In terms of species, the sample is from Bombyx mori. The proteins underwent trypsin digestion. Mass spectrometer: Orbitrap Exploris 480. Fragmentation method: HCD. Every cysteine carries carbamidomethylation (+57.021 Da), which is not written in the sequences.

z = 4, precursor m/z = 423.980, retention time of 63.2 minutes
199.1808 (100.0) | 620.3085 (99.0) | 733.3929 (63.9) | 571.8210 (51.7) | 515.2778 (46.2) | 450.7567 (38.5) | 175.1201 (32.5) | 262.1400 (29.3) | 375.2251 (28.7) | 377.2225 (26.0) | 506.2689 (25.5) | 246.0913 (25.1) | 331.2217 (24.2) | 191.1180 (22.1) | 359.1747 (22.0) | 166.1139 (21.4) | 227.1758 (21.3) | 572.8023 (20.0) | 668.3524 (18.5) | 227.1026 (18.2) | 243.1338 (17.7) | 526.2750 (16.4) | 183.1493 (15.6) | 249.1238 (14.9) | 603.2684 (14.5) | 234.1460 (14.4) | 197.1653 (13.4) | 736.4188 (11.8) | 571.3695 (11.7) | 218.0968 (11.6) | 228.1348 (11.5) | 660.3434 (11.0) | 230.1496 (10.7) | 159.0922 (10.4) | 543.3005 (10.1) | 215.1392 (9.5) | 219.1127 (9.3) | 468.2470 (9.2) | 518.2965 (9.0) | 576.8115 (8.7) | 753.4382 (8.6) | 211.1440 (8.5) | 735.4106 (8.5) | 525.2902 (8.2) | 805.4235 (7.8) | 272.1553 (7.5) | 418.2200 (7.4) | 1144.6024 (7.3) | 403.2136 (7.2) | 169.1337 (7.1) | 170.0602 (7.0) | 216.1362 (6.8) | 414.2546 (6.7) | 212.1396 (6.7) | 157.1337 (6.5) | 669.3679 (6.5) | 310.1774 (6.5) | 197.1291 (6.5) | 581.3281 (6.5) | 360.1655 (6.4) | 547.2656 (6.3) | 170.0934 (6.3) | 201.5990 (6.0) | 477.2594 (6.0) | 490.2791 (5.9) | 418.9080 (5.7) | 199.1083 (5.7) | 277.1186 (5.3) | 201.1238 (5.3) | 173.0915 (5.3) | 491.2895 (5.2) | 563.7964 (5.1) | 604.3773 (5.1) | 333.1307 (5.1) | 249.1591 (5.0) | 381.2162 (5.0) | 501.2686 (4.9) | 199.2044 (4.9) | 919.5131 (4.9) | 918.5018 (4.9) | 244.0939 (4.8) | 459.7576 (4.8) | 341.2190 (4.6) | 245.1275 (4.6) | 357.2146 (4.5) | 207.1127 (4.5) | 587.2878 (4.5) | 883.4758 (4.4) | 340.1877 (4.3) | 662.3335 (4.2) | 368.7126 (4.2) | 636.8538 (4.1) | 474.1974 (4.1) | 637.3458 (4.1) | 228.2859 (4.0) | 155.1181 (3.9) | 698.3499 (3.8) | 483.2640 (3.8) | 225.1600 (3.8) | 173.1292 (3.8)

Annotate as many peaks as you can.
{"y2": 234.1460, "y3": 381.2162, "y4": 468.2470, "y5": 581.3281, "y6": 668.3524, "y7": 805.4235, "y7 2+": 403.2136, "y8": 918.5018, "y8 2+": 459.7576, "y10": 1144.6024, "y10 2+": 572.8023, "y11 2+": 636.8538, "b2": 219.1127, "y2-H2O": 216.1362, "y8-H2O 2+": 450.7567, "y9-H2O 2+": 515.2778, "y10-H2O 2+": 563.7964, "a2": 191.1180, "y8 iso1": 919.5131}

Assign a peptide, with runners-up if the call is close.
1. FATTKPEIHSLSFSK - confident, 99%